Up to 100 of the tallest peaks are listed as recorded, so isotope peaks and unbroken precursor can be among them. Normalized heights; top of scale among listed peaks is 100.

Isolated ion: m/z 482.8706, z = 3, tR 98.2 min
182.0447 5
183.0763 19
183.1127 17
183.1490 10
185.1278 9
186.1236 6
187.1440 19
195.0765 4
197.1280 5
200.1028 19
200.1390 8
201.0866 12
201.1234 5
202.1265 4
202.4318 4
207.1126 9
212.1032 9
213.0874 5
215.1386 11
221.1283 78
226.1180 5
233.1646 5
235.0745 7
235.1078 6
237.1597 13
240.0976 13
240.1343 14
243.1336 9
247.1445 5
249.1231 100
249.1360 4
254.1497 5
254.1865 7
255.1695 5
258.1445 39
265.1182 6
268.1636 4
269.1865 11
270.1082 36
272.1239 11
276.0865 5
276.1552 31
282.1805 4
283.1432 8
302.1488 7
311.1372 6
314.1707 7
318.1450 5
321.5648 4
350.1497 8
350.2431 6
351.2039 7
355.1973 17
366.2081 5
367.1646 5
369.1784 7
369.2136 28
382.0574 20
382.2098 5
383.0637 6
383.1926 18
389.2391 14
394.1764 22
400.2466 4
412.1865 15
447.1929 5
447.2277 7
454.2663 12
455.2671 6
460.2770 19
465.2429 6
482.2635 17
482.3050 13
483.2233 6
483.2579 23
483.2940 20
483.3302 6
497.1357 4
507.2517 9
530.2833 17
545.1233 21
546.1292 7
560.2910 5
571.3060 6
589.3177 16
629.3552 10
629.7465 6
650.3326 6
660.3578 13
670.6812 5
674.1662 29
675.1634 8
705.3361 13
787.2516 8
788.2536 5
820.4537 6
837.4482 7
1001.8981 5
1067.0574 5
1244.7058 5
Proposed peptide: AQEYELAEAIEK with an iron(III) ion in place of three protons (+52.911 Da) (unlocalised)
Confidence: 90%
Observed mass: 1445.590 Da
Marked peaks:
- 183.0763: b2-NH3
- 200.1028: b2
- 258.1445: y2-H2O
- 272.1239: internal AEA
- 276.1552: y2
- 314.1707: internal ELA
- 382.0574: b3
- 383.0637: b3 isotope
- 389.2391: y3
- 460.2770: y4
- 545.1233: b4
- 546.1292: b4 isotope
- 571.3060: y5-H2O
- 589.3177: y5
- 660.3578: y6
- 674.1662: b5
- 675.1634: b5 isotope
- 787.2516: b6
- 788.2536: b6 isotope

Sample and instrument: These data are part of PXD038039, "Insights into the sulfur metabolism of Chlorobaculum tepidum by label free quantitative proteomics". The biological material was derived from Chlorobaculum tepidum TLS. Experimental condition: material: whole cell lysate; time: 40 hours post incubation. Digestion: trypsin. How were the ions fragmented? By HCD.